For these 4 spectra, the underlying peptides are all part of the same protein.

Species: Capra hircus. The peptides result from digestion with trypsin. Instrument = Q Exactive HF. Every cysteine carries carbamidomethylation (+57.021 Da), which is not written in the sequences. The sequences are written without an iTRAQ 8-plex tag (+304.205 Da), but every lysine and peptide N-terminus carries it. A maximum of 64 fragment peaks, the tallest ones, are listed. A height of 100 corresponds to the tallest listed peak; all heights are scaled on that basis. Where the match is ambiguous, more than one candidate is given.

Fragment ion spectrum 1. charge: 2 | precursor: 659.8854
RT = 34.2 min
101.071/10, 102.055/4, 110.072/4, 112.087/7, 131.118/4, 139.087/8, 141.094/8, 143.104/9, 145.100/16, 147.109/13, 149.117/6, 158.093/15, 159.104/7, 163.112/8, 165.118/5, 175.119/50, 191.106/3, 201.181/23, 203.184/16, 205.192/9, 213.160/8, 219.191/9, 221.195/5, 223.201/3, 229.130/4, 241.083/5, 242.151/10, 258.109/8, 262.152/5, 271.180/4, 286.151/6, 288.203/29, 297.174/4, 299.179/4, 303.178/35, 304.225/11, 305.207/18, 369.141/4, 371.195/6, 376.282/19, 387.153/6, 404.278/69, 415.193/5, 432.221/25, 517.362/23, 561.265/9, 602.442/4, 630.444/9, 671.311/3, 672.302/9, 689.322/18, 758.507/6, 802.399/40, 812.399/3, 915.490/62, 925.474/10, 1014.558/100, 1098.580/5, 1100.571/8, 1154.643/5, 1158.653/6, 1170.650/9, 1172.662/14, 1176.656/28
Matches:
* VLLQEEGAR	secure, 99%
Annotation: b1 at 404.278; y8 at 915.490; y1 at 175.119; y7 at 802.399; y3 at 303.178; y4 at 432.221; b2 at 517.362; a1 at 376.282; y6 at 689.322; y1-NH3 at 158.093; internal LQ at 242.151; immonium Q at 101.071; y6-NH3 at 672.302; y5 at 561.265; b3 at 630.444; internal QE at 258.109; immonium R-NH3 at 112.087; internal QEE at 387.153; y3-NH3 at 286.151; b4 at 758.507; internal LQE at 371.195; y4-NH3 at 415.193; immonium E at 102.055; y2-NH3 at 229.130; internal QEE-H2O at 369.141; y6-H2O at 671.311

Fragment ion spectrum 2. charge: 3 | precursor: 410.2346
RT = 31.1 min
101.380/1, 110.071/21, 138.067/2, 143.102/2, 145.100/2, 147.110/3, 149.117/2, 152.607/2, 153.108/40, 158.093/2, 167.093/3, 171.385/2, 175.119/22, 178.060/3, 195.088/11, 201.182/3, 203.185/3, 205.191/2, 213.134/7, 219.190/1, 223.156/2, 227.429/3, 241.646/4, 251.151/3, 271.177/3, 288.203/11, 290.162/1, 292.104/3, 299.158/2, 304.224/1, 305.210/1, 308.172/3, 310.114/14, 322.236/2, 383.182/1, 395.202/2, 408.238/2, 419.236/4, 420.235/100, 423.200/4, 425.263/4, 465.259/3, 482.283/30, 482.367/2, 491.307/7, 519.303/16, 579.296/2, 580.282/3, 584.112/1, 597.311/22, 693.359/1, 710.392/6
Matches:
* DVLDGHLR	secure, 99%
Annotation: b1 at 420.235; y4 at 482.283; y5 at 597.311; y1 at 175.119; immonium H at 110.071; b2 at 519.303; internal DGH at 310.114; internal GH at 195.088; y2 at 288.203; y3^2 at 213.134; a2 at 491.307; y6 at 710.392; internal LDGH at 423.200; y4^2 at 241.646; y3 at 425.263; y2-NH3 at 271.177; internal GHL at 308.172; y5-NH3 at 580.282; y4-NH3 at 465.259; internal HL at 251.151; internal GH-CO at 167.093; y5-H2O at 579.296; y3-NH3 at 408.238; y1-NH3 at 158.093; y5^2 at 299.158; internal HL-CO at 223.156; intact tag at 305.210

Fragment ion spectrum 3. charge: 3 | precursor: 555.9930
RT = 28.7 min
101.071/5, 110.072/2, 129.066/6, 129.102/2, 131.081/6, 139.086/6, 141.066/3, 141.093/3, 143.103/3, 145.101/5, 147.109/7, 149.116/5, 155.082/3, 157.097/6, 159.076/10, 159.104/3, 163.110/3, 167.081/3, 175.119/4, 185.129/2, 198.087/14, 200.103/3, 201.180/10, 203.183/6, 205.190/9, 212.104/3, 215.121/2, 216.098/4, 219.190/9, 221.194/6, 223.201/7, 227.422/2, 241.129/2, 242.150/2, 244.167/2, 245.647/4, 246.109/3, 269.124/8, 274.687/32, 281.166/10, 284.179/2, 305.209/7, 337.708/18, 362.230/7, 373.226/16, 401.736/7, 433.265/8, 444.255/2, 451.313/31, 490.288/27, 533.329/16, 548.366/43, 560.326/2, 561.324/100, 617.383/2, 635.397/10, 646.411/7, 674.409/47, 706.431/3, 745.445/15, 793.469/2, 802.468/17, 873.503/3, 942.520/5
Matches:
* GAGAIAGASASPK	secure, 99%
Annotation: b4 at 561.324; b5 at 674.409; y2 at 548.366; y2^2 at 274.687; y1 at 451.313; b3 at 490.288; b7 at 802.468; a4 at 533.329; b6 at 745.445; internal GAS-H2O at 198.087; internal AS at 159.076; y3 at 635.397; b2 at 433.265; b1 at 362.230; intact tag at 305.209; a5 at 646.411; internal AG at 129.066; internal AS-CO at 131.081; b9-H2O at 942.520; internal AG-CO at 101.071; internal GAS at 216.098; b8 at 873.503; internal AS-H2O at 141.066; y4 at 706.431; internal AGA at 200.103; internal GAI at 242.150; y3-H2O at 617.383; y5 at 793.469; internal AI at 185.129

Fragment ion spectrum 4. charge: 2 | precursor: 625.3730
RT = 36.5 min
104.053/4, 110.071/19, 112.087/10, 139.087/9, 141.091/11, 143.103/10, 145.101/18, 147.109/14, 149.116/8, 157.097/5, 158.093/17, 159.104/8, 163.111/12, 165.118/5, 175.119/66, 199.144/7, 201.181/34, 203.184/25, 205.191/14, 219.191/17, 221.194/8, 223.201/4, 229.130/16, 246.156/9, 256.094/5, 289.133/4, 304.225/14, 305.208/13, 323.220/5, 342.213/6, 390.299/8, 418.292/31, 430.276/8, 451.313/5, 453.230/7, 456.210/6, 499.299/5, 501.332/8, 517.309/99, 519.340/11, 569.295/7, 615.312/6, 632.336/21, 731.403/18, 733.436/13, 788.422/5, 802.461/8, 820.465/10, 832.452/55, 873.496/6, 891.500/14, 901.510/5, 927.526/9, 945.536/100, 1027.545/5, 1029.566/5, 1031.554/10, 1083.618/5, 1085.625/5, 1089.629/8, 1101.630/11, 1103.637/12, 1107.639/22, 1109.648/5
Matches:
* LTVDSAIAR	secure, 99%
Annotation: y5 at 517.309; y1 at 175.119; y8 at 832.452; b1 at 418.292; y6 at 632.336; y7 at 731.403; y1-NH3 at 158.093; y2-NH3 at 229.130; b6 at 891.500; b4 at 733.436; b2 at 519.340; immonium R-NH3 at 112.087; b5 at 820.465; y2 at 246.156; a1 at 390.299; b2-H2O at 501.332; b5-H2O at 802.461; y4 at 430.276; b6-H2O at 873.496; y3-NH3 at 342.213; y6-NH3 at 615.312; y5-H2O at 499.299

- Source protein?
  Desmoplakin (DSP, A0A452EHR7).